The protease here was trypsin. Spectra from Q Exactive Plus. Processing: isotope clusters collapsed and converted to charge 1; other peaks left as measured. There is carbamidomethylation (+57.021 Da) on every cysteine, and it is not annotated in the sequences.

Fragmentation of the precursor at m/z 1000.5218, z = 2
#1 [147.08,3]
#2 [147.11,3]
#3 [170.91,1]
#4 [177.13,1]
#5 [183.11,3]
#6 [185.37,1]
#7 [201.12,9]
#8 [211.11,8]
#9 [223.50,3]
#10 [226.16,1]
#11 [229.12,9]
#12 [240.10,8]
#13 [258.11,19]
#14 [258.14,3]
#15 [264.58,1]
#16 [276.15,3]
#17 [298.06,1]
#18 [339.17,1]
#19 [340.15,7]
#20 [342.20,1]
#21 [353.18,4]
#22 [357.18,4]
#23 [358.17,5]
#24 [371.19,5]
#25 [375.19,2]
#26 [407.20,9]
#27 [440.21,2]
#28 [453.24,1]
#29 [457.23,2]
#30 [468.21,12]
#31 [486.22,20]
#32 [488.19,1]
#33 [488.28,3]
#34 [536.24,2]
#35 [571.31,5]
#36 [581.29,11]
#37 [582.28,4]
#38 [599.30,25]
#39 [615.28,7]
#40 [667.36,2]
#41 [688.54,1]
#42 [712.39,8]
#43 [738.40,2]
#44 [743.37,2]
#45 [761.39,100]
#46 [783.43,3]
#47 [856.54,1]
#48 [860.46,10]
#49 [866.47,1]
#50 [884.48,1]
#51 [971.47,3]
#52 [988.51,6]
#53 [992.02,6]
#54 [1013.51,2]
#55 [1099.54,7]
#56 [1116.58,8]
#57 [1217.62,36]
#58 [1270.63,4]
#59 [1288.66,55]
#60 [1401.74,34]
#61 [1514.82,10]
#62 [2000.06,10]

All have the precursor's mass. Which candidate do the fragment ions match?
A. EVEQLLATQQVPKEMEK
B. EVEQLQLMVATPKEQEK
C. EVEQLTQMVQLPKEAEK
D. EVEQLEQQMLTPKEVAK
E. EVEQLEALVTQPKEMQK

A; EVEQLLATQQVPKEMEK. Ion types: b and y; matched: 19 for A, 9 for B, 8 for C, 7 for D and 7 for E.

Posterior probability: 0.99
Peaks accounted for: 147.11 y1, 201.12 a2, 211.11 b2-H2O, 226.16 internal-PK, 229.12 b2, 240.10 internal-EQ-H2O, 258.11 internal-EQ, 258.14 y2-H2O, 276.15 y2, 339.17 internal-VEQ-H2O, 340.15 b3-H2O, 353.18 internal-EQL-H2O, 357.18 internal-VEQ, 358.17 b3, 371.19 internal-EQL, 407.20 y3, 468.21 b4-H2O, 486.22 b4, 536.24 y4, 571.31 a5, 581.29 b5-H2O, 582.28 b5-NH3, 599.30 b5, 615.28 internal-PKEME, 712.39 b6, 743.37 y6-H2O, 761.39 y6, 783.43 b7, 860.46 y7, 866.47 b8-H2O, 884.48 b8, 988.51 y8, 1099.54 y9-NH3, 1116.58 y9, 1217.62 y10, 1288.66 y11, 1401.74 y12, 1514.82 y13